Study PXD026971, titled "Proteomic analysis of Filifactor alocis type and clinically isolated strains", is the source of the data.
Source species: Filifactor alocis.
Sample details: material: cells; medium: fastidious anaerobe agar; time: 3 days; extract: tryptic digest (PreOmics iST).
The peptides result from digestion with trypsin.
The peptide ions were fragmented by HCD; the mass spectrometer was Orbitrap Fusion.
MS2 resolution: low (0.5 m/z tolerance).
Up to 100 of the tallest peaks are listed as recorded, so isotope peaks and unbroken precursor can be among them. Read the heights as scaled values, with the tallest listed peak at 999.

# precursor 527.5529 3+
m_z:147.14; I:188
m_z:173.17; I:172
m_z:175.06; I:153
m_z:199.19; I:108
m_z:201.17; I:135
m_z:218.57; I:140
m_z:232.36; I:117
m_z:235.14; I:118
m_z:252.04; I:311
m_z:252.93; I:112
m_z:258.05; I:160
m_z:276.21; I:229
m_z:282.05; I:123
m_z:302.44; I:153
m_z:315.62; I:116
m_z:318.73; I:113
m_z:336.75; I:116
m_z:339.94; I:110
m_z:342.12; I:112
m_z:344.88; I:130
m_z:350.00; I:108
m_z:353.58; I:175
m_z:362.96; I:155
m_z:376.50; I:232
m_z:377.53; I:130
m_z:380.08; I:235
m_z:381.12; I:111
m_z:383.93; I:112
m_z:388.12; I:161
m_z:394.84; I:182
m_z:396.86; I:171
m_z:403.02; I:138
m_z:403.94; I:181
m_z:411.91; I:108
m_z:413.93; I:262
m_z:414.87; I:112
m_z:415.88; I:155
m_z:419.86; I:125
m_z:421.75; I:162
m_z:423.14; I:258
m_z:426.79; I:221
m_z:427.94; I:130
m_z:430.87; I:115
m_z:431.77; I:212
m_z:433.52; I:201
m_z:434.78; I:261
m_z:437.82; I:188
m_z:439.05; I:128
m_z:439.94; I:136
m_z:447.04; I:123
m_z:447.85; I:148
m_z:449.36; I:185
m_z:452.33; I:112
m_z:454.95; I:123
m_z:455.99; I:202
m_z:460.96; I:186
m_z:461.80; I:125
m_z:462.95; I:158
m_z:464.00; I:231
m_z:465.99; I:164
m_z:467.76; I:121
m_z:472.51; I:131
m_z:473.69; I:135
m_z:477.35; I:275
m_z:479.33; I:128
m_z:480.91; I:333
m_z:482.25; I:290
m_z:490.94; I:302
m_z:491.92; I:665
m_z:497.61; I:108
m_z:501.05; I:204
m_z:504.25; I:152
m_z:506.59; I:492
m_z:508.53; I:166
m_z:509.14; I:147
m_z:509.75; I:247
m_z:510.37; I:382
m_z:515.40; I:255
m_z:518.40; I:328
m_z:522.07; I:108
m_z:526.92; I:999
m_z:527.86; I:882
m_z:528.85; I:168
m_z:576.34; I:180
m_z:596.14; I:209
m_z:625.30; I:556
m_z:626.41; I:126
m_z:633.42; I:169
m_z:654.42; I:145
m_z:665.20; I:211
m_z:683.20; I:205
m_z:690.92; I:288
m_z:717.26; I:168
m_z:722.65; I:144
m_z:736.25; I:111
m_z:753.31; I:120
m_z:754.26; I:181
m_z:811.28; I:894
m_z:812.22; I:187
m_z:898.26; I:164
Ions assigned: 811.28 y7, 625.30 y5, 510.37 y4, 480.91 b4, 252.04 b2, 423.14 y3, 380.08 b3, 276.21 y2, 665.20 y12 2+ or b6-H2O, 596.14 b5, 683.20 b6, 147.14 y1, 812.22 y7 iso1, 754.26 y6, 898.26 y8, 626.41 y5 iso1
Peptide: NHQTDSSGEDSFEK, probability 99%
Modifications: none
Formula: C63H93N19O29
Monoisotopic mass: 1579.6387 Da
Precursor error: -1.1 ppm
Share of listed intensity explained: 23%
Cleavages seen: 12 of 13
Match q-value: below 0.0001
Protein's organism: Filifactor alocis